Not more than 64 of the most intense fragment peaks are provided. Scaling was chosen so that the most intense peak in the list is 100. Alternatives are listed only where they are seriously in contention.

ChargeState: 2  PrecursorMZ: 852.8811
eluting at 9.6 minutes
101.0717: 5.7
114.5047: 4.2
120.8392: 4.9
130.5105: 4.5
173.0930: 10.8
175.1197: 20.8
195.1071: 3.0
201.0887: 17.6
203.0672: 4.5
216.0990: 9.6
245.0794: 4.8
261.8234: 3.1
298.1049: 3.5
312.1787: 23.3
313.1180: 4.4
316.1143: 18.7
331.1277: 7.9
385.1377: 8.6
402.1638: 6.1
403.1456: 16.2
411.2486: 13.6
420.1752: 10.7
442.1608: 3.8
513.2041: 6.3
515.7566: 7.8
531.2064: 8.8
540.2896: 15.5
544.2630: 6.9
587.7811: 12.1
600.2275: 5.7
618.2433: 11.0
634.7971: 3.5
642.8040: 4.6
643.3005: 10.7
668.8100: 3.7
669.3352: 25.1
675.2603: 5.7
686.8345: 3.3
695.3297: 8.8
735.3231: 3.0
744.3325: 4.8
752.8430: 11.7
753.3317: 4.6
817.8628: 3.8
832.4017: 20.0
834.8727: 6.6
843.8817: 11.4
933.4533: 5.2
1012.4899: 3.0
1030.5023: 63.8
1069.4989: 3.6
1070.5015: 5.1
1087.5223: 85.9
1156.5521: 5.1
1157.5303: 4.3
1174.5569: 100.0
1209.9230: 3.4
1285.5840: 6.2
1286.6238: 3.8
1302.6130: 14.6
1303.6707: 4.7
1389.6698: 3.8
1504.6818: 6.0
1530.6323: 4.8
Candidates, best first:
  AEDSQSGPTYEEVHR [secure, 99%]
Modified residues: none
Monoisotopic mass: 1703.7387 Da
Error: +5.2 ppm
Cleavages seen: 13 of 14
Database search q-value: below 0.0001
Protein match: AMP-dependent synthetase/ligase (DEACI_2845, A0A8S0WGT2)
Residues: 2-16
Organism: Acididesulfobacillus acetoxydans
Measured neutral mass: 1703.748 Da
Peaks accounted for: 175.1197 -> y1; 312.1787 -> y2; 411.2486 -> y3; 540.2896 -> y4; 669.3352 -> y5; 832.4017 -> y6; 933.4533 -> y7; 1030.5023 -> y8; 515.7566 -> y8++; 1087.5223 -> y9; 544.2630 -> y9++; 1174.5569 -> y10; 587.7811 -> y10++; 1302.6130 -> y11; 1389.6698 -> y12; 695.3297 -> y12++; 1504.6818 -> y13; 752.8430 -> y13++; 201.0887 -> b2; 316.1143 -> b3; 403.1456 -> b4; 531.2064 -> b5; 618.2433 -> b6; 675.2603 -> b7; 1530.6323 -> b14; 1012.4899 -> y8-H2O; 1069.4989 -> y9-H2O; 1070.5015 -> y9-NH3; 1156.5521 -> y10-H2O; 1157.5303 -> y10-NH3; 1285.5840 -> y11-NH3; 642.8040 -> y11-H2O++; 643.3005 -> y11-NH3++; 744.3325 -> y13-NH3++; 298.1049 -> b3-H2O; 385.1377 -> b4-H2O; 513.2041 -> b5-H2O; 600.2275 -> b6-H2O; 173.0930 -> a2; 843.8817 -> precursor-H2O++; 203.0672 -> int. DS; 216.0990 -> int. SQ; 245.0794 -> int. ED; 313.1180 -> int. DSQ-H2O; 331.1277 -> int. DSQ; 101.0717 -> imm Q

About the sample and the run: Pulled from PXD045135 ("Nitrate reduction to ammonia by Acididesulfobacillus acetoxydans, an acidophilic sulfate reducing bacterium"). Origin (species): Acididesulfobacillus acetoxydans. Conditions of this sample: strain: DSM 29876; material: cells; medium: anoxic basal medium with glycerol and yeast extract; time: mid-exponential phase; treatment: sulfate as electron acceptor (20 mM sulfate). The peptides come from proteins digested with trypsin. Acquired on Orbitrap Exploris 480 with HCD.